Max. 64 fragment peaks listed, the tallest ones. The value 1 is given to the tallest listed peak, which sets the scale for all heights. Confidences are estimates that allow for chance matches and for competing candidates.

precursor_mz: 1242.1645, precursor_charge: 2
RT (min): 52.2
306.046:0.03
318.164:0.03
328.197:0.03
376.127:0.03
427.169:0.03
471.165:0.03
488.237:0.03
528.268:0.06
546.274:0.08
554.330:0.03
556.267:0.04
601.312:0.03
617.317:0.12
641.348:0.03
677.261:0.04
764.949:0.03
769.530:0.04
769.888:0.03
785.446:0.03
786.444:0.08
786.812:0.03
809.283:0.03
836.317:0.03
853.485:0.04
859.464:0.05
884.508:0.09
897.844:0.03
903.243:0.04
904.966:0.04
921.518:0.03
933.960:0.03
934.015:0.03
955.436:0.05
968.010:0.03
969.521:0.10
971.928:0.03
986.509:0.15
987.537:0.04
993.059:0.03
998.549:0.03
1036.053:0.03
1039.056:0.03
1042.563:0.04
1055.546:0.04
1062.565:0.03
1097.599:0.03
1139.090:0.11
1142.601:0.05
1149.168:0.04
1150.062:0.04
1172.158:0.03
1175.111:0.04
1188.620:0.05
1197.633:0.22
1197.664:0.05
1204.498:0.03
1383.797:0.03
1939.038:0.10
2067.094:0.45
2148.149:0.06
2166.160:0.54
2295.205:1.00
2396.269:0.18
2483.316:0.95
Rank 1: ASEISALIVEEGGKIQQLAEVEVA
Conf.: high
Runners-up: n/a
Calculated monoisotopic mass: 2482.3166 Da | Precursor mass error: -0.9 ppm | Share of listed intensity explained: 71% | Bond coverage: 11 of 23 | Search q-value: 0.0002 | Organism: Escherichia coli | Precursor neutral mass: 2482.314 Da | Order not shown by the fragments: A1-S5, A6-I8, G12-I15, Q16-L18
Explained peaks: y3+ 318.164, b5+ 488.237, y5-H2O+ 528.268, y5+ 546.274, y6+ 617.317, b8+ 785.446, b9+ 884.508, b18++ 934.015, b19++ 969.521, y9+ 986.509, y19++ 998.549, b22-H2O++ 1139.090, b11+ 1142.601, b23-H2O++ 1188.620, b23++ 1197.633, b20+ 2067.094, b21-H2O+ 2148.149, b21+ 2166.160, b22+ 2295.205, prec+ 2483.316

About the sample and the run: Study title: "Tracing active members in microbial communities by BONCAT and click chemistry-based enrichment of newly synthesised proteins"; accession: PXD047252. Species listed for the study: Saccharomyces cerevisiae and Escherichia coli str. K-12 substr. W3110. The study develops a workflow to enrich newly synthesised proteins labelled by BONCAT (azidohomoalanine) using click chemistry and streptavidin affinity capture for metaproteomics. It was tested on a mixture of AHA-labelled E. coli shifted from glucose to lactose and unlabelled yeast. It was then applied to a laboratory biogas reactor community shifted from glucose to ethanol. Sample conditions: extract: newly synthesised protein eluate (amino acid-blocked streptavidin beads). The digesting enzyme was trypsin. The spectra were recorded on Bruker Daltonics timsTOF series.